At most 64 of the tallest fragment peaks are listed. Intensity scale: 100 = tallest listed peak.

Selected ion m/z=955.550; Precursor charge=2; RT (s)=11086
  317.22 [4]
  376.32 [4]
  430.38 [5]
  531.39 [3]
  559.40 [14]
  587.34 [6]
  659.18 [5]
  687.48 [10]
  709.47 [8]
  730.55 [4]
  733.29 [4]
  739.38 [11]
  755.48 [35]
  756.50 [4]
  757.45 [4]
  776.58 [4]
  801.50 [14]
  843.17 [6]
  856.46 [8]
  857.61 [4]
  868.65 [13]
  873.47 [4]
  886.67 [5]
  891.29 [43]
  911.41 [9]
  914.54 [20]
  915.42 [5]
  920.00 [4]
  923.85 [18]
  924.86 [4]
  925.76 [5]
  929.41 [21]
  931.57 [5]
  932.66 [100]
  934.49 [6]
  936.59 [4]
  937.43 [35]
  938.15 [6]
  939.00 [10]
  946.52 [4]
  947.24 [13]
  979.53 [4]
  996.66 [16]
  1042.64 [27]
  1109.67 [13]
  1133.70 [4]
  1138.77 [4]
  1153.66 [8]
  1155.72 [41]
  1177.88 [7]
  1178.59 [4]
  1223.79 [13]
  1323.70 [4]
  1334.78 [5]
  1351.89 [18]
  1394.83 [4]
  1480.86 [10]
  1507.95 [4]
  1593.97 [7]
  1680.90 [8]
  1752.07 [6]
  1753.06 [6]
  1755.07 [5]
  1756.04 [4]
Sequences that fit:
#1 [TMT6plex]-SLEQNIQLPAALLS[Formyl]R (fairly high)
Modifications: a TMT 6/10/11-plex tag on the N-terminus and formylation on S14
Calculated monoisotopic mass: 1909.0836 Da
Share of listed intensity explained: 44%
Cleavages seen: 11 of 14
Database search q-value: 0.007
Protein's organism: Homo sapiens
Neutral mass: 1909.085 Da
What each peak is:
| m/z | ion |
|---|---|
| 317.22 | b1 |
| 430.38 | b2 |
| 531.39 | a3 |
| 559.40 | b3 |
| 587.34 | y5 |
| 687.48 | b4 |
| 755.48 | y7 |
| 756.50 | y7 13C |
| 801.50 | b5 |
| 868.65 | y8 |
| 886.67 | a6 |
| 914.54 | b6 |
| 915.42 | b6 13C |
| 946.52 | prec-H2O++ |
| 979.53 | y9-NH3 |
| 996.66 | y9 |
| 1042.64 | b7 |
| 1109.67 | y10 |
| 1138.77 | b8-NH3 |
| 1155.72 | b8 |
| 1223.79 | y11 |
| 1323.70 | b10 |
| 1334.78 | y12-NH3 |
| 1351.89 | y12 |
| 1394.83 | b11 |
| 1480.86 | y13 |
| 1507.95 | b12 |
| 1593.97 | y14 |

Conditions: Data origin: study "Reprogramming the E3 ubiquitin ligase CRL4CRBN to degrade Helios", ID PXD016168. The sample was sourced from Homo sapiens. Sample conditions: run type: fraction series; strain: Jurkat; material: cells; health: T-cell acute lymphoblastic leukemia cell line; time: 4 hours; tmt channels: vehicle (DMSO) x3, ALV1 1 µM, ALV2 1 µM; fraction: 8. The enzyme used for digestion was trypsin. Spectra were acquired by CID fragmentation; the instrument was Orbitrap Fusion Lumos. Fragment tolerance: 0.5 m/z.